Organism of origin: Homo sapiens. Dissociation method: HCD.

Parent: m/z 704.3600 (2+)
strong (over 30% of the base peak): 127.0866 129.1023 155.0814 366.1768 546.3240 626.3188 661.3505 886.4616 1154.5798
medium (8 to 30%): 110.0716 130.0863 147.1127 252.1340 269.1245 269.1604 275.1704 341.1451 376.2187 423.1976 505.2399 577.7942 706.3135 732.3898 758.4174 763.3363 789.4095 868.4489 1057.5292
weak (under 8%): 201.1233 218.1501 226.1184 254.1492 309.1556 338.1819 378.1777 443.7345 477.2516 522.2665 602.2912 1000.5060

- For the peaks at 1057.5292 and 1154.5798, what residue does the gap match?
  Delta = 97.0506; match: proline (P) (residue mass 97.0528).

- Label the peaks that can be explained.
  127.0866 [internal-GP-CO]; 129.1023 [a2]; 130.0863 [y1-NH3]; 147.1127 [y1]; 155.0814 [internal-GP]; 201.1233 [y2-NH3]; 218.1501 [y2]; 226.1184 [internal-PGA]; 252.1340 [internal-GPP]; 254.1492 [b3]; 269.1245 [internal-PGN]; 275.1704 [y3]; 309.1556 [internal-GPPG]; 341.1451 [internal-PGAN(+0.98)]; 366.1768 [internal-PPGN]; 376.2187 [y4]; 423.1976 [internal-PGNPG]; 443.7345 [y10(2+)]; 505.2399 [b6-NH3]; 522.2665 [b6]; 546.3240 [y6]; 577.7942 [y13(2+)]; 602.2912 [b7-NH3]; 626.3188 [y14(2+)]; 661.3505 [y7]; 732.3898 [y8]; 789.4095 [y9]; 868.4489 [y10-H2O]; 886.4616 [y10]; 1000.5060 [y11]; 1057.5292 [y12]; 1154.5798 [y13]

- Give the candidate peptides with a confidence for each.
  #1 VGPPGNPGAN(+0.98)GLTGAK | probable, 90%

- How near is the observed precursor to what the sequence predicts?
  The expected m/z is 704.3650, making the error -7.1 ppm.

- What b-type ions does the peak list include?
  b3 and b6.

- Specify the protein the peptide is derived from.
  Collagen alpha-2(I) chain (COL1A2, P08123), residues 294 to 309.